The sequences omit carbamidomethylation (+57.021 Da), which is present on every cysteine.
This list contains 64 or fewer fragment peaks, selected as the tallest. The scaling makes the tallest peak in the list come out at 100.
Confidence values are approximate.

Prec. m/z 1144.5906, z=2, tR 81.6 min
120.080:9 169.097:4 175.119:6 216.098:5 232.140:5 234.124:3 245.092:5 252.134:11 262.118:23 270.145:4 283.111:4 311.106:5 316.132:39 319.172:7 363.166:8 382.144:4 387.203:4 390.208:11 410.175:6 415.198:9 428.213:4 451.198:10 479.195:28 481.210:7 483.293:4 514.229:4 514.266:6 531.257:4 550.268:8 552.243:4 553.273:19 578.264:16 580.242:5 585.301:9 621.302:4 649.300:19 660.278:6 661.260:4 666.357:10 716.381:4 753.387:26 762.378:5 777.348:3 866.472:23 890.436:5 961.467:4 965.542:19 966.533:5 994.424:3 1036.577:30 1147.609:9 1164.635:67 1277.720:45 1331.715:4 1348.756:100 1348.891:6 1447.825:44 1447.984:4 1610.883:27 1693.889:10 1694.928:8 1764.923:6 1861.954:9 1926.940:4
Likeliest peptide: FNTPAM(+15.99)YVAIQAVLSLYASGR
Confidence: 0.99
Modifications: oxidation on M6
Monoisotopic mass: 2287.1671 Da
Matched intensity: 82%
Bond coverage: 18 of 20
Order not fixed by the main ion series: F1-N2, P4-A5
Fragment matches:
* 120.080 = imm(F)
* 169.097 = PA internal
* 175.119 = y1
* 216.098 = NT internal
* 232.140 = y2
* 234.124 = a2
* 245.092 = b2-NH3
* 252.134 = TPA-H2O internal
* 262.118 = b2
* 270.145 = TPA internal
* 283.111 = M(+15.99)Y-CO internal
* 311.106 = M(+15.99)Y internal
* 316.132 = PAM(+15.99) internal
* 319.172 = y3
* 363.166 = b3
* 382.144 = AM(+15.99)Y internal
* 390.208 = y4
* 410.175 = M(+15.99)YV internal
* 479.195 = PAM(+15.99)Y internal
* 481.210 = AM(+15.99)YV internal
* 514.229 = b5-NH3
* 531.257 = b5
* 553.273 = y5
* 578.264 = PAM(+15.99)YV internal
* 649.300 = PAM(+15.99)YVA internal
* 660.278 = b6-H2O
* 661.260 = b6-NH3
* 666.357 = y6
* 753.387 = y7
* 866.472 = y8
* 965.542 = y9
* 994.424 = b9-NH3
* 1036.577 = y10
* 1147.609 = y11-NH3
* 1164.635 = y11
* 1277.720 = y12
* 1348.756 = y13
* 1447.825 = y14
* 1610.883 = y15

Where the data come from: Sample from Homo sapiens. Sample conditions: clinical group: histologically normal; time: adult; material: B cells; extract: SDS-PAGE gel protein fractionation; method: gel fractionation, LTQ Orbitrap Elite; fraction: 24. Fragmentation by HCD.